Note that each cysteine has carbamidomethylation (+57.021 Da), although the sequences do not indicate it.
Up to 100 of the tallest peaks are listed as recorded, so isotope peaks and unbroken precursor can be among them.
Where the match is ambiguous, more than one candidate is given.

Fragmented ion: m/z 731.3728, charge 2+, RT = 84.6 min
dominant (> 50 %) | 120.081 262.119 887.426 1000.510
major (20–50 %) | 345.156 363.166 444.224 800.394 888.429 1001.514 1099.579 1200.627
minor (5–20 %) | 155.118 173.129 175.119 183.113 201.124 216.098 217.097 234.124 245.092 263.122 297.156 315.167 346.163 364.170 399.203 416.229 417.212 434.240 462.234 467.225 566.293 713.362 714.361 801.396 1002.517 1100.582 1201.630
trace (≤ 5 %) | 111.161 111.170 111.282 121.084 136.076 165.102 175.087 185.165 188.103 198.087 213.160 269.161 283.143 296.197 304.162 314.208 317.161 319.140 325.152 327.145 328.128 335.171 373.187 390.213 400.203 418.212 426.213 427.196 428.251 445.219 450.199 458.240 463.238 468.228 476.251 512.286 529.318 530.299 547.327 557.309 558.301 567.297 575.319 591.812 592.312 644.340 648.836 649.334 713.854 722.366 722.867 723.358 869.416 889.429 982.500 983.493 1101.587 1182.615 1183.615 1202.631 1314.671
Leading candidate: FNTVLSSFVYER 0.99
PTMs: none
Error: +0.7 ppm
Intensity explained: 86%
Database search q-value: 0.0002
Precursor neutral mass: 1460.731 Da
Order not fixed by the main ion series: none
Fragment assignments: 175.12 [y1], 304.16 [y2], 467.23 [y3], 566.29 [y4], 713.36 [y5], 800.39 [y6], 887.43 [y7], 1000.51 [y8], 1099.58 [y9], 1200.63 [y10], 1314.67 [y11], 262.12 [b2], 363.17 [b3], 462.23 [b4], 575.32 [b5], 450.20 [y3-NH3], 869.42 [y7-H2O], 982.50 [y8-H2O], 1182.62 [y10-H2O], 591.81 [y10-H2O 2+], 648.84 [y11-H2O 2+], 245.09 [b2-NH3], 345.16 [b3-H2O], 557.31 [b5-H2O], 644.34 [b6-H2O], 234.12 [a2], 335.17 [a3], 434.24 [a4], 547.33 [a5], 722.37 [precursor-H2O 2+], 173.13 [int. TV-CO], 183.11 [int. TV-H2O], 185.17 [int. VL-CO], 188.10 [int. NT-CO], 198.09 [int. NT-H2O], 201.12 [int. TV], 213.16 [int. VL], 216.10 [int. NT], 296.20 [int. TVL-H2O], 297.16 [int. NTV-H2O], 314.21 [int. TVL], 315.17 [int. NTV], 428.25 [int. NTVL], 120.08 [Imm-F], 136.08 [Imm-Y], 121.08 [Imm-F iso1], 263.12 [b2 iso1], 346.16 [b3-H2O iso1], 364.17 [b3 iso1], 463.24 [b4 iso1], 468.23 [y3 iso1], 567.30 [y4 iso1], 592.31 [y10-H2O 2+ iso1], 649.33 [y11-H2O 2+ iso1], 714.36 [y5 iso1], 722.87 [precursor-H2O 2+ iso1], 801.40 [y6 iso1], 888.43 [y7 iso1], 889.43 [y7 iso2], 1001.51 [y8 iso1], 1002.52 [y8 iso2], 1100.58 [y9 iso1], 1101.59 [y9 iso2], 1183.62 [y10-H2O iso1], 1201.63 [y10 iso1], 1202.63 [y10 iso2]

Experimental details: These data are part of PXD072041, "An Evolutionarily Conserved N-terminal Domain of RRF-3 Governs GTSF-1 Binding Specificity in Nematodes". Species in the dataset: Caenorhabditis briggsae and Pristionchus pacificus. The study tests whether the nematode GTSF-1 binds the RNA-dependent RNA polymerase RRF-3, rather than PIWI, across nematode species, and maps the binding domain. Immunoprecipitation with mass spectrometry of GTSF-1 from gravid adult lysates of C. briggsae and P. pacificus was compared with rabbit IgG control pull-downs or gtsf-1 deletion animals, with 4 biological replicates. Conditions of this sample: material: whole animals (gravid adults); genotype: wild type; treatment: IgG control (rabbit IgG); time: adult; extract: immunoprecipitation. Enzymatic digestion was performed using trypsin. The measurements used Q Exactive Plus as the mass spectrometer and HCD for fragmentation.